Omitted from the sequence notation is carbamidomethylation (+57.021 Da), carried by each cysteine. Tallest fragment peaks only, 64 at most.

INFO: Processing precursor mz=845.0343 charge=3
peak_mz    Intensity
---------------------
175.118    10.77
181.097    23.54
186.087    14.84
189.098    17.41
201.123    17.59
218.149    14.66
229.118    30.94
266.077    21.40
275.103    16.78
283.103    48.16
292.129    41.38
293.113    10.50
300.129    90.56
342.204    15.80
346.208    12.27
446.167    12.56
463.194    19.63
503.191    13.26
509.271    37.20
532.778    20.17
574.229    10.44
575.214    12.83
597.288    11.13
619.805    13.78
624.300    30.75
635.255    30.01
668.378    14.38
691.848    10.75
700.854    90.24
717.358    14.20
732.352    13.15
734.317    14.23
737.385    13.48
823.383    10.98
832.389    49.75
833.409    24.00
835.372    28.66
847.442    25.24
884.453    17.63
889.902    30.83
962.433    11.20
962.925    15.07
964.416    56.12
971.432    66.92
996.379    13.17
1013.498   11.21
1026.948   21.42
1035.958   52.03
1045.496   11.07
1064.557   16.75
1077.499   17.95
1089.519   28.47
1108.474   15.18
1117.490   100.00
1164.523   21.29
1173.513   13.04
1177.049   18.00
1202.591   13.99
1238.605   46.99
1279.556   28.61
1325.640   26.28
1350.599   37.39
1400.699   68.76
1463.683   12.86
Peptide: NGQYEYDGGSHSPQEFIDYQAK (very high, 99%)
Modified residues: none | Chemical formula: C111H153N29O40 | Theoretical neutral mass: 2532.0830 Da | Precursor error: -0.7 ppm | Explained intensity: 55% | Bond coverage: 14 of 21 | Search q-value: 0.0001 | From protein: Enolase (eno, P77972) | Position in protein: 257-278 | Protein's organism: Synechocystis sp. | Neutral mass: 2532.081 Da | Order not shown by the fragments: N1-Q3, G8-H11, P13-Q14, A21-K22
Interpreted peaks: int(GQ) at 186.087, y2-NH3 at 201.123, y2 at 218.149, int(ID) at 229.118, int(YE-H2O) at 275.103, b3-NH3 at 283.103, int(QY) at 292.129, int(YE) at 293.113, b3 at 300.129, y3 at 346.208, b4-NH3 at 446.167, b4 at 463.194, y4 at 509.271, b5-H2O at 574.229, b5-NH3 at 575.214, y10(2+) at 619.805, y5 at 624.300, y6 at 737.385, y15-H2O(2+) at 823.383, y15(2+) at 832.389, y7 at 884.453, y16(2+) at 889.902, y17-H2O(2+) at 962.433, y17-NH3(2+) at 962.925, y17(2+) at 971.432, y8 at 1013.498, y18-H2O(2+) at 1026.948, y18(2+) at 1035.958, y19-H2O(2+) at 1108.474, y19(2+) at 1117.490, y10 at 1238.605, y11 at 1325.640

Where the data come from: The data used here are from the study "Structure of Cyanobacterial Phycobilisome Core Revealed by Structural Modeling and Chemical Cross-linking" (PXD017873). Sample: Synechocystis sp. PCC 6803 substr. GT-S. The digest was prepared with trypsin. The mass spectrometer used for acquisition was Q Exactive HF.